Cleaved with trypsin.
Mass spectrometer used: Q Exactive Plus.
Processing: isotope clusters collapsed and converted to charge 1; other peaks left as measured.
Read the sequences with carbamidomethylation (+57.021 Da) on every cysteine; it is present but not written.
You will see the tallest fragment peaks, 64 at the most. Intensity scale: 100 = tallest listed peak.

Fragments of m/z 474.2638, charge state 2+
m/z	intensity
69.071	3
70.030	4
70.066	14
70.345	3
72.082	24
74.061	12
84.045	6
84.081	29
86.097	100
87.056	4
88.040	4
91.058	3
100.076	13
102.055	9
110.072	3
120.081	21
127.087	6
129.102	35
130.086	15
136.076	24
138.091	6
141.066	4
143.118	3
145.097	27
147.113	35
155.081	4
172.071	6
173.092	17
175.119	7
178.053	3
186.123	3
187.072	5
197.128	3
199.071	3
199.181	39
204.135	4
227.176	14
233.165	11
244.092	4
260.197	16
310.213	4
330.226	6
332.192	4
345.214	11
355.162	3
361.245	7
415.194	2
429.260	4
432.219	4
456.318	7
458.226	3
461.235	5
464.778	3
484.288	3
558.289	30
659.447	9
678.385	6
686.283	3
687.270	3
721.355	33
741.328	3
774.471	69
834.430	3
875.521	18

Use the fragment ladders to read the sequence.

The 2+ precursor at m/z 474.2638 corresponds to a neutral mass of 946.513 Da.

Stepping through the y ions from the C-terminus, beginning from water plus a proton (19.018):
y1 147.113: +128.095 = K
y2 204.135: +57.022 = G
y3 332.192: +128.057 = Q
y4 461.235: +129.043 = E
y5 558.289: +97.054 = P
y6 721.355: +163.066 = Y
y7 834.430: +113.075 = L/I
Spacing between the final y ion and MH+: 113.09 = L/I

So the match is IIYPEQGK, and its mass works out to 946.512 Da. Caveat: nothing in these steps tells L from I.

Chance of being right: 0.99
Labelled peaks: immonium L/I at 86.097; a2+ at 199.181; y1-H2O+ at 129.102; y1+ at 147.113; y6+ at 721.355; y5+ at 558.289; immonium K-NH3 at 84.081; immonium Y at 136.076; y1-NH3+ at 130.086; b2+ at 227.176; immonium P at 70.066; immonium E at 102.055; immonium E-H2O at 84.045; y4+ at 461.235; y3+ at 332.192; y2+ at 204.135; y2-H2O+ at 186.123; y7+ at 834.430; internal PEQ at 355.162